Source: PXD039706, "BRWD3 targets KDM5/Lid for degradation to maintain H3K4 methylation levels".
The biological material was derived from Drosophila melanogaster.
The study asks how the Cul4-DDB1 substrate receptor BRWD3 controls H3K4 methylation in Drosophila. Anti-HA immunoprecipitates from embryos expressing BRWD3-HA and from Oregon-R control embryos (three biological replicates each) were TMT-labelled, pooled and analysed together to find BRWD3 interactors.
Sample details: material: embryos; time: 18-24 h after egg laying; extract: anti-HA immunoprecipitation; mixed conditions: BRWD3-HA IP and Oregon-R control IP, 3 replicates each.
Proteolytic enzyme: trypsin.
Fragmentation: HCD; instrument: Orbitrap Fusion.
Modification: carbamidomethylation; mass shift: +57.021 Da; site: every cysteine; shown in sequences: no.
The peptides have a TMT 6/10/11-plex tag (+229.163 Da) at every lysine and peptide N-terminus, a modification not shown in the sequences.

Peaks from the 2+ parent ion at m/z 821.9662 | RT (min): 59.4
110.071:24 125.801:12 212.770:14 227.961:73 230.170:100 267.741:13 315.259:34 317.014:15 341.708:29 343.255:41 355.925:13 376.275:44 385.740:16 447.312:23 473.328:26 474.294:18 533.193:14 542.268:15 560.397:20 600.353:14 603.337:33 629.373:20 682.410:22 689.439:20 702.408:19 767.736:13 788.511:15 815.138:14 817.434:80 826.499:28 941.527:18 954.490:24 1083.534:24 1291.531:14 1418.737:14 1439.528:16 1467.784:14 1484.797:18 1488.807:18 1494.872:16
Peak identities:
376.275 y1 +K
447.312 y2 +A
560.397 y3 +I
689.439 y4 +E
826.499 y5 +H
941.527 y6 +D
343.255 b1 +L
474.294 b2 +M
603.337 b3 +E
702.408 b4 +V
817.434 b5 +D
954.490 b6 +H
1083.534 b7 +E
542.268 b7^2+
315.259 a1
110.071 imm H
230.170 cleaved tag
Assignment: LMEVDHEIAK
Conf.: secure, 99%
Could also be: -
Elemental formula: C67[13C]8H125N15[15N]2O21S
Precursor neutral mass: 1641.918 Da